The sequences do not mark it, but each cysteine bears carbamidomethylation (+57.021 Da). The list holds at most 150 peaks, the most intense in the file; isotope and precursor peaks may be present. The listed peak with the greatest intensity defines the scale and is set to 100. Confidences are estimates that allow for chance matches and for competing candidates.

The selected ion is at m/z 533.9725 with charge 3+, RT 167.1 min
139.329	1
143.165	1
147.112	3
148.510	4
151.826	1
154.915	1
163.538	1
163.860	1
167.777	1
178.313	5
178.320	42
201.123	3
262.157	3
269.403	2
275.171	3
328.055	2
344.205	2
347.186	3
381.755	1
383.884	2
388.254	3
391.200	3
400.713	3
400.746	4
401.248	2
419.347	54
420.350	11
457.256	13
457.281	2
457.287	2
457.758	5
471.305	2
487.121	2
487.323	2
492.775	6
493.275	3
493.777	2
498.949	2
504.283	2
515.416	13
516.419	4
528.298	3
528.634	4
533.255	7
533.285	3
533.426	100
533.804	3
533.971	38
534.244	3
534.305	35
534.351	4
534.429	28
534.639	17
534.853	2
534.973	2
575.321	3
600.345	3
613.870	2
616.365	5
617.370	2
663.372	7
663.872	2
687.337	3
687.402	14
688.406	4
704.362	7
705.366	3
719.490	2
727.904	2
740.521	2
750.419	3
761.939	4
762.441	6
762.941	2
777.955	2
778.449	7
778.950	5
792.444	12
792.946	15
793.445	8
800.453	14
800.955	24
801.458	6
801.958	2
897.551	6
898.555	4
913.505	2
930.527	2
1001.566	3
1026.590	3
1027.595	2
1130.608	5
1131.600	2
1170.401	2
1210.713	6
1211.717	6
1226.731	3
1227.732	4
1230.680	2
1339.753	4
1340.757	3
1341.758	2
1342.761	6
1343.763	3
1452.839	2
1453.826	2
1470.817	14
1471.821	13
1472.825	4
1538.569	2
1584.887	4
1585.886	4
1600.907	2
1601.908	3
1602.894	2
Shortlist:
  MLELAELLAEVLQK | 99%
Calculated mass: 1598.8953 Da | Precursor mass error: +0.2 ppm | Bond coverage: 13 of 13 | Observed mass: 1598.896 Da | Residues whose order the peaks leave open: none
Peak labels:
- 533.971: prec³⁺
- 534.305: prec³⁺ iso1
- 800.955: prec²⁺ iso1
- 534.639: prec³⁺ iso2
- 1470.817: c13
- 687.402: y6
- 800.453: prec²⁺
- 1471.821: c13 iso1
- 704.362: c6
- 897.551: z8
- 1211.717: z11+H
- 1210.713: z11
- 1342.761: c12
- 801.458: prec²⁺ iso2
- 1130.608: c10
- 616.365: y5
- 1472.825: c13 iso2
- 688.406: y6 iso1
- 1227.732: y11 iso1
- 400.746: y7²⁺
- 528.634: prec-NH3³⁺ iso1
- 898.555: z8+H
- 1339.753: z12
- 1026.590: z9
- 1343.763: c12 iso1
- 1226.731: y11
- 528.298: prec-NH3³⁺
- 388.254: y3
- 391.200: c3
- 575.321: c5
- 687.337: b6
- 147.112: y1
- 600.345: z5
- 1340.757: z12+H
- 262.157: c2
- 705.366: c6 iso1
- 275.171: y2
- 1001.566: c9
- 930.527: c8
- 487.323: y4
- 617.370: y5 iso1
- 344.205: y6²⁺
- 801.958: prec²⁺ iso3
- 471.305: z4
- 913.505: b8
- 504.283: c4
- 1027.595: z9+H
- 534.973: prec³⁺ iso3
- 1341.758: c12-H
- 1452.839: z13
- 613.870: y11²⁺
- 457.287: y8²⁺
- 401.248: y7²⁺ iso1

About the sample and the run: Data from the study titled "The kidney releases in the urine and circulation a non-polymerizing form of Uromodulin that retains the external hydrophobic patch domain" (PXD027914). The sample: organism: Homo sapiens; method: Orbitrap Fusion Lumos, trypsin digest, EThcD. Proteolytic enzyme: trypsin. Fragmentation by EThcD.